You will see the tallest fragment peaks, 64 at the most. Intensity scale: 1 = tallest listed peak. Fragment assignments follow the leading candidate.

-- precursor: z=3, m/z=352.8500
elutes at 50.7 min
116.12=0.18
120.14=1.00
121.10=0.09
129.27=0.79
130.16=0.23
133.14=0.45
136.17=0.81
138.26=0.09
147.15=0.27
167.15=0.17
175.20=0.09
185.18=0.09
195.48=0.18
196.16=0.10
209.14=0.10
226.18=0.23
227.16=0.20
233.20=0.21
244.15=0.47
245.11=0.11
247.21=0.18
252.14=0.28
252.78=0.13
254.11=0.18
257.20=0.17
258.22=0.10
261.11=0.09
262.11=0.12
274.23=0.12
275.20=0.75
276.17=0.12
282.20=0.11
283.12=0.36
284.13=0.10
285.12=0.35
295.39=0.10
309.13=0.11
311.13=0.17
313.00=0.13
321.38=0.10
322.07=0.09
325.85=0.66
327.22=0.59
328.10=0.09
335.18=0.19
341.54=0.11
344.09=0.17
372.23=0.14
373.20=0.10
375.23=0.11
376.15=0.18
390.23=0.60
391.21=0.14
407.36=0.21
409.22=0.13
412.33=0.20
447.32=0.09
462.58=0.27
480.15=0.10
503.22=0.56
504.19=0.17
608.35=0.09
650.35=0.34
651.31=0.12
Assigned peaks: 120.14 is immonium F | 136.17 is immonium Y | 147.15 is y1 | 244.15 is b2 | 252.14 is y4++ | 257.20 is y2-H2O | 275.20 is y2 | 325.85 is y5++ | 372.23 is y3-H2O | 390.23 is y3 | 391.21 is y3 iso1 | 407.36 is y6++ | 503.22 is y4 | 504.19 is y4 iso1 | 650.35 is y5 | 651.31 is y5 iso1
Best match: DQYFLDKK, secure
Mods: none
Molecular formula: C49H73N11O15
Monoisotopic mass: 1055.5288 Da
From protein: Structural maintenance of chromosomes protein 3 (Smc3, Q9CW03)
Protein's organism: Mus musculus
Stretches of unproven order: D1-Q2

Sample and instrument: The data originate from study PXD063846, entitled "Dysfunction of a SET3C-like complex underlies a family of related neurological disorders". The sample is from Mus musculus. The sample: material: cells; treatment: bait: wild-type EGFP-ANKRD11. Digestion: trypsin. The peptide ions were fragmented by HCD. The fragment scans are low resolution (about ±0.5 m/z).